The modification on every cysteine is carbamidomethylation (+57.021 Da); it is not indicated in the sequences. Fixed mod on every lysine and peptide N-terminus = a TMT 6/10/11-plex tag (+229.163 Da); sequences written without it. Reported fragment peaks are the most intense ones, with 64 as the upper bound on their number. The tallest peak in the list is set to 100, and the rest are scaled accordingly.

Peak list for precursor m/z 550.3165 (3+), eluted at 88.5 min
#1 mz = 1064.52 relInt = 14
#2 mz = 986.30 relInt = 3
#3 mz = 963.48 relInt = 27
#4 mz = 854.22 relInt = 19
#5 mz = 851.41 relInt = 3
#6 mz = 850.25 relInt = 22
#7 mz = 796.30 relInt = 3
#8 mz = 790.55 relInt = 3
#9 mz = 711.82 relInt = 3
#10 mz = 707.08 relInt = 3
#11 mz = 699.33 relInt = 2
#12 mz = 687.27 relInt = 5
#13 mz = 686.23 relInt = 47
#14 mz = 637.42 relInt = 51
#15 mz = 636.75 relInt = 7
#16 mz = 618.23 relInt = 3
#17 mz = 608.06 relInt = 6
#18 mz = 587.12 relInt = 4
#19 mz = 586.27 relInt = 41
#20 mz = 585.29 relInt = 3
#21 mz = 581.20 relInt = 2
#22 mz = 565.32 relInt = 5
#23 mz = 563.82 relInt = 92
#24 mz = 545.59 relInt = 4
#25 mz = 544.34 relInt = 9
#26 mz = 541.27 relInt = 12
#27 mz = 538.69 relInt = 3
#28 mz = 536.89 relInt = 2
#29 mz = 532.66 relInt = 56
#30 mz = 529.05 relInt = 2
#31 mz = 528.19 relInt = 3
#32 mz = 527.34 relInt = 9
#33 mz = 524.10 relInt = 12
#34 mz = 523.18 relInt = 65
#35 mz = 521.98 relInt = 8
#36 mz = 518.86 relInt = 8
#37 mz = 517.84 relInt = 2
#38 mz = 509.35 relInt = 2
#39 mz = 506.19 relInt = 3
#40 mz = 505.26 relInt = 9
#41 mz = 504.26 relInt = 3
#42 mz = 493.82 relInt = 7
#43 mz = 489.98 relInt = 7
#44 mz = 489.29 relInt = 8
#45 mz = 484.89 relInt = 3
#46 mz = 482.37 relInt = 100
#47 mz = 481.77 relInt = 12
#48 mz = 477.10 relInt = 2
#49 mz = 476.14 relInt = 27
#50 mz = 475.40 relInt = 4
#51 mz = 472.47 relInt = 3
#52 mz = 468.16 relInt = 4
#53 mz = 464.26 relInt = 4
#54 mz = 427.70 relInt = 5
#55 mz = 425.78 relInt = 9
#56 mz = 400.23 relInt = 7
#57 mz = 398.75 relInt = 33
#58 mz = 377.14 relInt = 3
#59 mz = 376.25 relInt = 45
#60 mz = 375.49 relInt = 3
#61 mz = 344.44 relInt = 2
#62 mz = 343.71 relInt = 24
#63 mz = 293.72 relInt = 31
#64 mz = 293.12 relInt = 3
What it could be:
1. SFSLGEIYFK [98%]
Formula: C74[13C]8H123N13[15N]2O20
Theoretical neutral mass: 1647.9278 Da
Precursor error: -0.1 ppm
Matched intensity: 58%
Backbone bonds with an ion: 5 of 9
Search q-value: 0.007
From protein: Cation-independent mannose-6-phosphate receptor (Igf2r, Q07113)
Organism: Mus musculus
Residues the ladder does not order: S1-F2, S3-E6
Ions assigned:
* 482.37 = b7++
* 563.82 = b8++
* 523.18 = y2
* 637.42 = b9++
* 686.23 = y3
* 376.25 = y1
* 963.48 = b7
* 343.71 = y3++
* 850.25 = b6
* 524.10 = y2 13C
* 541.27 = y7-NH3++ or y7-H2O++
* 505.26 = y2-H2O
* 544.34 = precursor-H2O+++
* 425.78 = b6++
* 687.27 = y3 13C
* 464.26 = b2
* 851.41 = b6 13C
* 377.14 = y1 13C

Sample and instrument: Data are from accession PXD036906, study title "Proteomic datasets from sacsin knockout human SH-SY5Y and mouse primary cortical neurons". Taxon: Mus musculus. Proteins were subjected to digestion with trypsin. The data were collected using CID fragmentation. MS2 resolution: low (0.5 m/z tolerance).